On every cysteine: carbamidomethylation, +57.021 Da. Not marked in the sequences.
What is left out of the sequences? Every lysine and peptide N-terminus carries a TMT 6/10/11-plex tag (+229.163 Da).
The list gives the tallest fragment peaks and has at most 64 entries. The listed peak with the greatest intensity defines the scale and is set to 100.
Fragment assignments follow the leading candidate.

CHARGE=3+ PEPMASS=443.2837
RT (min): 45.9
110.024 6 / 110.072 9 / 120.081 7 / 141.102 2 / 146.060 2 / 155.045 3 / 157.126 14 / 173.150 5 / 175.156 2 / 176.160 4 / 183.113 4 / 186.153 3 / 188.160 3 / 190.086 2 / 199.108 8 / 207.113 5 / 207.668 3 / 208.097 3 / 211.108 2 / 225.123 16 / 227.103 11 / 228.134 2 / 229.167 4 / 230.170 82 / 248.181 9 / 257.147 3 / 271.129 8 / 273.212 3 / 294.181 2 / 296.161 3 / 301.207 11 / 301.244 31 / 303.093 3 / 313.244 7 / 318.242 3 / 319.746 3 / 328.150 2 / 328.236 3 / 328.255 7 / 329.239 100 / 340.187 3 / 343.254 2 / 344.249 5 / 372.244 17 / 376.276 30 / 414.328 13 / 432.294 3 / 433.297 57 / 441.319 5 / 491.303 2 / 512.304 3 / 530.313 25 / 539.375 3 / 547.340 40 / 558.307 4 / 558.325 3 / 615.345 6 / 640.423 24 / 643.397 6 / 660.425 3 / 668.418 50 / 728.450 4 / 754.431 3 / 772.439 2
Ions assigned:
mz,ion
376.276,y1 +K
433.297,y2 +G
547.340,y3 +N
660.425,y4 +L
329.239,b1 +V
539.375,b3 +LP
668.418,b4 +E
530.313,y3-17
643.397,y4-17
772.439,y5-17
491.303,y7-18^2
301.244,a1
414.328,a2
640.423,a4
199.108,int PE-28
227.103,int PE
228.134,int LN
340.187,int LPE
230.170,intact tag
Call: VLPELNGK
How sure: 99%
Elemental formula: C55[13C]8H108N12[15N]2O16
Calculated mass: 1326.8277 Da
Backbone bonds with an ion: 6 of 7
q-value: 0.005
Order taken from the database: L2-P3

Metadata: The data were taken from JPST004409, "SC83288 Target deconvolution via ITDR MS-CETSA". Sampled organism(s): Plasmodium falciparum. Sample conditions: run type: fraction series; material: live cells; treatment: SC83288 dose series and vehicle (DMSO); thermal challenge temperature: 37 °C; TMT channels: 10-point SC83288 concentration range and DMSO; fraction: 8. Protease used: trypsin. The instrument was Q Exactive, and the fragmentation method was HCD.